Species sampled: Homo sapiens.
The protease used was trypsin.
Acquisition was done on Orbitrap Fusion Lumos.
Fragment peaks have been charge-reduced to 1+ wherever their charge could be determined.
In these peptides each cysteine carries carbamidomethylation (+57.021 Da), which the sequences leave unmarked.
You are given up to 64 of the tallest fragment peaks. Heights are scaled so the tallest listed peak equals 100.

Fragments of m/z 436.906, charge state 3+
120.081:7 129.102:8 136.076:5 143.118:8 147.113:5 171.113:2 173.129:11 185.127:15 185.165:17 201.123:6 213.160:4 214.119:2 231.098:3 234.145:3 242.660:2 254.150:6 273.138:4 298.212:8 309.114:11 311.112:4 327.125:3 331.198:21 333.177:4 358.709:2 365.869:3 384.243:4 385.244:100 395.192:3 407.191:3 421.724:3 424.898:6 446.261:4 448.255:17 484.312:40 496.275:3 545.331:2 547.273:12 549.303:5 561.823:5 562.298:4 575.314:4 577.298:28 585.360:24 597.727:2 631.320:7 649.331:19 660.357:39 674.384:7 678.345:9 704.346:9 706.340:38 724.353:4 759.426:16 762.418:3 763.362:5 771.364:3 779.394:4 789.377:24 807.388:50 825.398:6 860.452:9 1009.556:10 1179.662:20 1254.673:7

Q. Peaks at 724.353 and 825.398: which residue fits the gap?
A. Spacing 101.045 -> threonine (T), residue mass 101.048.

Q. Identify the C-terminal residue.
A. The residue is arginine (R).

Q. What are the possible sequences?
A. {"EGIR(+10)EETVSLR(+10)": "confident, 99%"}

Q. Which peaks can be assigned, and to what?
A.
| m/z | ion |
|---|---|
| 143.118 | GI-CO internal |
| 171.113 | GI internal |
| 173.129 | TV-CO internal |
| 185.127 | y1 |
| 201.123 | TV internal |
| 231.098 | ET internal |
| 234.145 | y4-NH3^2+ |
| 242.660 | y4^2+ |
| 298.212 | y2 |
| 385.244 | y3 |
| 448.255 | b4-H2O |
| 484.312 | y4 |
| 496.275 | y8-H2O^2+ |
| 561.823 | y9^2+ |
| 577.298 | b5-H2O |
| 585.360 | y5 |
| 706.340 | b6-H2O |
| 724.353 | b6 |
| 807.388 | b7-H2O |
| 825.398 | b7 |
| 1009.556 | y8 |
| 1179.662 | y10 |

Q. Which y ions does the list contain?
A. y1, y2, y3, y4, y5, y8, y9 and y10.

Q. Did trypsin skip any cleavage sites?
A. It has none.

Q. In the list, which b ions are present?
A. b6 and b7.

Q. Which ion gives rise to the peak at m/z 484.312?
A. mz=484.312; ion=y4; description=the last 4 residues (VSLR), charge 1+